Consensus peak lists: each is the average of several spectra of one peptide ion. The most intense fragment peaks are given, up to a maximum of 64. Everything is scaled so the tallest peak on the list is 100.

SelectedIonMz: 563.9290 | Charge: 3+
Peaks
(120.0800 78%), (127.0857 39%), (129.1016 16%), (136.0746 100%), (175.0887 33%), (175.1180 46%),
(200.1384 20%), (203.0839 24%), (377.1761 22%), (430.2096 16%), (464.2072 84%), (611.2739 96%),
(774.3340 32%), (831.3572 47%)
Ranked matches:
* AMLNIANMGYFSSDR [confident]
Modifications: none; Calculated mass: 1688.7651 Da; Explained intensity: 88%; Backbone bonds with an ion: 8 of 14; Protein match: Glycogen phosphorylase (glgP, P0AC86); Protein positions: 784-798
Identified fragments: 175.1180 -> y1, 377.1761 -> y3, 464.2072 -> y4, 611.2739 -> y5, 774.3340 -> y6, 831.3572 -> y7, 203.0839 -> b2, 430.2096 -> b4, 175.0887 -> a2, 120.0800 -> imm(F), 136.0746 -> imm(Y)

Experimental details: Organism of origin: Escherichia coli. The technique used to fragment the peptides was HCD.